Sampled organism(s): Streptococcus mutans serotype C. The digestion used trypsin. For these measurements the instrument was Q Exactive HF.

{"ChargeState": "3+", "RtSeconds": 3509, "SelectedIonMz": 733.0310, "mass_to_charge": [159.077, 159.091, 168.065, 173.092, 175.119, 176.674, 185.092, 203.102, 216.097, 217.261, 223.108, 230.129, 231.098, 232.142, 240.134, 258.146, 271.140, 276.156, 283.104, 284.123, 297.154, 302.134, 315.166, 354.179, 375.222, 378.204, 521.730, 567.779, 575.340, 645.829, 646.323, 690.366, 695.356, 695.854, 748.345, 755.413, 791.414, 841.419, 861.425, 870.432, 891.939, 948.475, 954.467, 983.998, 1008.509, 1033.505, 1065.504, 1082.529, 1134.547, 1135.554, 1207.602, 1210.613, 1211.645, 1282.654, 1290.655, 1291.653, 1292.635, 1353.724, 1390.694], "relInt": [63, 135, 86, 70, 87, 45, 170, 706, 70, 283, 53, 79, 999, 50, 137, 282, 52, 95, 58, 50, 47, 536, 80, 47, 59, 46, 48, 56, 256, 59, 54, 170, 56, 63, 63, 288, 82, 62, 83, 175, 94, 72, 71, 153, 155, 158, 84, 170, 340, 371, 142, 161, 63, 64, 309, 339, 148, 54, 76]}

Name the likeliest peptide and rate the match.
TEALTAEEAAKQYTN(+0.98)SLVEK
Certainty: confident, 99%

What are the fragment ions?
231.098,b2
203.102,a2
302.134,b3
258.146,y2-H2O
575.340,y5
690.366,y6
1082.529,y9
1210.613,y10
983.998,y18++
276.156,y2
891.939,y16++
1065.504,y9-NH3
791.414,y7
948.475,y17++
954.467,y8
173.092,internal-TA
841.419,y15++
375.222,y3
284.123,b3-H2O